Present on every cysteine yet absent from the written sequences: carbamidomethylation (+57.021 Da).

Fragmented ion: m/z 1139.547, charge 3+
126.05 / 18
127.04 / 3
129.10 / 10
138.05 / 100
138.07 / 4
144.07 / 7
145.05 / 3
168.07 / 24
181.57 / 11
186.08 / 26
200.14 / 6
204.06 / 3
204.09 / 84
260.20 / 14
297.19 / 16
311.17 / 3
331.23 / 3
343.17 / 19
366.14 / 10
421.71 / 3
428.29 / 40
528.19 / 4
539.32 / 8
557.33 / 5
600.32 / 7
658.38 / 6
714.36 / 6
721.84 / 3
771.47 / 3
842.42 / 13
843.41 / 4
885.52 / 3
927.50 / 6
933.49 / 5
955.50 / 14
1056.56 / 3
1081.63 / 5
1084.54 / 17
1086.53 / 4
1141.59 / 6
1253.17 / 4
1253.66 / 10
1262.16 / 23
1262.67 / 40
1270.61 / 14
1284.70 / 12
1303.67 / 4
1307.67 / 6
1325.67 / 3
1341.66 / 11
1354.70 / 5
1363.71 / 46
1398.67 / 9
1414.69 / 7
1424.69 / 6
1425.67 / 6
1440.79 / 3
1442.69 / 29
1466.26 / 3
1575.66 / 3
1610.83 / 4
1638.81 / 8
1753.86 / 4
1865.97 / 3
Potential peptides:
  RADGTVNQIEGEATPVN(+892.32)LTEPAKL via the M+1 peak [90%]
Modified residues: an N-glycan of composition HexNAc2Hex3 on N17
Calculated mass: 3414.6149 Da
Explained intensity: 82%
Bonds covered: 16 of 23
Taxon: Homo sapiens
Measured neutral mass: 3415.619 Da (M+1 peak)
Ions assigned: 138.05 ox HexNAc fragment, 204.09 ox HexNAc, 1363.71 Y1^2+, 428.29 y4, 1262.67 Y0^2+ 13C, 1442.69 b14, 186.08 ox HexNAc-H2O, 168.07 ox HexNAc-2H2O, 1262.16 Y0^2+, 343.17 b3, 1084.54 b10, 297.19 internal PAK, 955.50 b9, 1270.61 b12, 260.20 y2, 842.42 b8, 1341.66 b13, 366.14 ox HexHexNAc, 1638.81 b16, 539.32 y5-H2O, 144.07 ox HexNAc fragment, 600.32 b6, 927.50 a9, 1424.69 b14-H2O, 200.14 internal AK, 1425.67 b14-NH3, 714.36 b7, 658.38 y6, 1081.63 y10, 557.33 y5, 933.49 b18^2+, 1610.83 a16, 528.19 ox Hex2HexNAc, 771.47 y7, 1056.56 a10, 421.71 b8^2+, 1865.97 b18, 311.17 internal PVN, 331.23 y3, 721.84 b14^2+

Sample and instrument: The sample material stems from Homo sapiens. Protein digestion was performed with chymotrypsin. Acquired on Orbitrap Eclipse with HCD.